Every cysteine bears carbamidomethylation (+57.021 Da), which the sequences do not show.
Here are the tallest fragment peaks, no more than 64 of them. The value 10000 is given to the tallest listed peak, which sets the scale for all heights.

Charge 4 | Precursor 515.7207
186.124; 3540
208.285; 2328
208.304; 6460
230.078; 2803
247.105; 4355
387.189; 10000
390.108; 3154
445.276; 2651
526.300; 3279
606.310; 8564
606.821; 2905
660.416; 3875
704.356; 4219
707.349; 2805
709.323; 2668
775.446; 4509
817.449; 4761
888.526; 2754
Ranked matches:
  DNCPCSDCYLDSAKARK 99%
Formula: C81H130N26O31S3
Monoisotopic mass: 2058.8557 Da
Backbone bonds with an ion: 8 of 16
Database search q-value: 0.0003
Protein's organism: Homo sapiens
Measured neutral mass: 2058.854 Da
Residues whose order the peaks leave open: D1-N2, P4-C5, S6-D7, S12-K17
Matched peaks:
y6	660.42
y7	775.45
y8	888.53
y9²⁺	526.30
y10²⁺	606.31
y12²⁺	707.35
b2	230.08
b3	390.11
int. LDSA	387.19

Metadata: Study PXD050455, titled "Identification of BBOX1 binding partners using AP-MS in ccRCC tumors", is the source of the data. Source organism: Homo sapiens. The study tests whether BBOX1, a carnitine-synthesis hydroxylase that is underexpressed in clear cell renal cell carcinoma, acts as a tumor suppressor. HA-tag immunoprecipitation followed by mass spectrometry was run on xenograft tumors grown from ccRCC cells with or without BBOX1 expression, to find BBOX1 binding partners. The proteins had been digested by trypsin. Acquired on Q Exactive HF with HCD.